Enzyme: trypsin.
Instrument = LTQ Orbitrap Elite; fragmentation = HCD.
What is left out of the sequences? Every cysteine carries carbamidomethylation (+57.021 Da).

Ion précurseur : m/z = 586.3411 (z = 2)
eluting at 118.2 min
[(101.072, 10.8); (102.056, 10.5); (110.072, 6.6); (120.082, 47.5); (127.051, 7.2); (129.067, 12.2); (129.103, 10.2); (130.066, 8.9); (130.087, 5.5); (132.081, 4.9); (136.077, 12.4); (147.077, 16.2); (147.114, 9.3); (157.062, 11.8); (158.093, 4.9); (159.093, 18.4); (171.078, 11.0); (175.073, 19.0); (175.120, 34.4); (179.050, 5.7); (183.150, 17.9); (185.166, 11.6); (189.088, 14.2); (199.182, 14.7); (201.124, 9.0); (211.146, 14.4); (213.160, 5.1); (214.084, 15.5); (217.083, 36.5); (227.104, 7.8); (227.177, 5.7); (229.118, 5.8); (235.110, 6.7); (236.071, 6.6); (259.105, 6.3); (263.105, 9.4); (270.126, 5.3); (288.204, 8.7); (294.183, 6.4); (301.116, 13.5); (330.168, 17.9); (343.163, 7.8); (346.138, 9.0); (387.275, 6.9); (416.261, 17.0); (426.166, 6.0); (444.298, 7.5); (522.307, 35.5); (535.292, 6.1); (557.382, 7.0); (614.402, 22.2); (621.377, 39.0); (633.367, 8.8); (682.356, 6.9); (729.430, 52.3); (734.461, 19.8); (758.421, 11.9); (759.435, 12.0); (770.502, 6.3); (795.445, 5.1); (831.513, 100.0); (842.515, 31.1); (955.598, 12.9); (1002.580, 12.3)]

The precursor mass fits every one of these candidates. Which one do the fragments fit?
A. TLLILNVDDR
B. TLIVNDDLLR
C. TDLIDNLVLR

(C)
Matched b and y ions stand at 1 for A, 2 for B and 9 for C.

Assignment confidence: very high
Peak assignments:
y1-NH3: 158.093
y1: 175.120
a2: 189.088
b2: 217.083
y2: 288.204
b3: 330.168
internal IDN: 343.163
y3: 387.275
y5: 614.402
y6: 729.430
y7: 842.515
y8: 955.598